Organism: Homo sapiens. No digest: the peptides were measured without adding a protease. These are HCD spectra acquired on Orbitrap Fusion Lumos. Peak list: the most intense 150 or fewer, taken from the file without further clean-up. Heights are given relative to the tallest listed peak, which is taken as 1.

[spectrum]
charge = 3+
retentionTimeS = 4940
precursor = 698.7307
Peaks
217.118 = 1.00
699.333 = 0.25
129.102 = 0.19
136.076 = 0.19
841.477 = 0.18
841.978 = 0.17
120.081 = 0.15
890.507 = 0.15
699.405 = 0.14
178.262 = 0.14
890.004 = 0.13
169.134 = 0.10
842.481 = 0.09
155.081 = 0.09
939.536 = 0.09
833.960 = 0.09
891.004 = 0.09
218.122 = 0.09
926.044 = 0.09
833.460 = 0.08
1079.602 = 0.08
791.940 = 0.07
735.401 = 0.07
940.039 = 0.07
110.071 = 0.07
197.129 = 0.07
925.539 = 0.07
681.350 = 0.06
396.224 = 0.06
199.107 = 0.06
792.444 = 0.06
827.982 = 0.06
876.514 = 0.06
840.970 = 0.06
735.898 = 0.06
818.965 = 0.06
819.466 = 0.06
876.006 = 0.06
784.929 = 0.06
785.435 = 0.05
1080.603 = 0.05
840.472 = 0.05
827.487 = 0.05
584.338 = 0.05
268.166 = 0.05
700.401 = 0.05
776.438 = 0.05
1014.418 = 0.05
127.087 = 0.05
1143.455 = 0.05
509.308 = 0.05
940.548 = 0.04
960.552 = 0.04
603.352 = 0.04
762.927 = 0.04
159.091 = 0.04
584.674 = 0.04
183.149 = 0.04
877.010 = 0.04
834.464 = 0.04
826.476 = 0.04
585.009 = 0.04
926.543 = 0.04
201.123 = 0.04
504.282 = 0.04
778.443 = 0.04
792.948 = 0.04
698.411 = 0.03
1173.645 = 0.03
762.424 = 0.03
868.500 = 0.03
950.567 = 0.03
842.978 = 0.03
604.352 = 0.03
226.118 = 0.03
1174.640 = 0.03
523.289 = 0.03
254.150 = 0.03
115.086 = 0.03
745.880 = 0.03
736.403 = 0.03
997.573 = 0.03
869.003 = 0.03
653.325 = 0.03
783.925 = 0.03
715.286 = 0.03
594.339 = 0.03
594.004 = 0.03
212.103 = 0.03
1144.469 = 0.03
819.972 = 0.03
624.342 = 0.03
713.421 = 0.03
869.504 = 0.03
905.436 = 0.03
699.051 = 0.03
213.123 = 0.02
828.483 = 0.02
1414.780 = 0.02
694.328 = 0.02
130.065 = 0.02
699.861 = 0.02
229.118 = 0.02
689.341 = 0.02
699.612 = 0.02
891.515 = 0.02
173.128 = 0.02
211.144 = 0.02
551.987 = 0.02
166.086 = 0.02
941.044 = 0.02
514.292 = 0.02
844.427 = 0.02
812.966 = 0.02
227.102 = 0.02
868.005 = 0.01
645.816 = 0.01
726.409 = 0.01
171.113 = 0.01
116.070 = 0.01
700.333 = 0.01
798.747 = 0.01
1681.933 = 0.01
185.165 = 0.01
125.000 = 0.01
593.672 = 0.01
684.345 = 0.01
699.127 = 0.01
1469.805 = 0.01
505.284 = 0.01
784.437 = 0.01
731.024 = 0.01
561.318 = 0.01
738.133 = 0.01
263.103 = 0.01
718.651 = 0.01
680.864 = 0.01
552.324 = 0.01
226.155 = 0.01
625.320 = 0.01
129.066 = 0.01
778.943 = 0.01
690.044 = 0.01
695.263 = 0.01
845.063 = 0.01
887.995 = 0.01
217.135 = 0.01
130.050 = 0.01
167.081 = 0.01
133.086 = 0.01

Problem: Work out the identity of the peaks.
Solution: {"120.081": "imm(F)", "127.087": "a2", "155.081": "b2", "159.091": "imm(W)", "169.134": "int. VP-CO", "171.113": "int. GL", "197.129": "int. VP", "199.107": "y2-H2O", "201.123": "int. VE-CO", "217.118": "y2", "218.122": "y2 M+1", "229.118": "int. VE", "263.103": "int. FD", "268.166": "b3", "396.224": "b4", "504.282": "int. VEKF", "505.284": "int. VEKF M+1", "509.308": "b5", "735.401": "b12++", "735.898": "b12++ M+1", "736.403": "b12++ M+2", "784.437": "y13-H2O++", "784.929": "y13-NH3++", "785.435": "y13-NH3++ M+1", "791.940": "b13++", "792.444": "b13++ M+1", "792.948": "b13++ M+2", "840.970": "y14-H2O++", "841.477": "b14++", "841.978": "b14++ M+1", "842.481": "b14++ M+2", "842.978": "b14++ M+3", "890.004": "b15++", "890.507": "b15++ M+1", "891.004": "b15++ M+2", "939.536": "b16++", "940.039": "b16++ M+1", "940.548": "b16++ M+2", "941.044": "b16++ M+3", "950.567": "b8", "997.573": "y9-H2O", "1079.602": "b9", "1080.603": "b9 M+1", "1469.805": "b12", "1681.933": "b14"}

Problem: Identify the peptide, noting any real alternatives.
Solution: PGLQIWRVEKFDLVPVPT
Certainty: secure

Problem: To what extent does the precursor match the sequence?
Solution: Using the theoretical m/z of 698.7297, one obtains an error of +1.4 ppm.

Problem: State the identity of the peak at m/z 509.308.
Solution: The signal at m/z 509.308 is annotated b5: the first 5 residues (PGLQI), charge 1+.

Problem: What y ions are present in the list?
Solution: y2.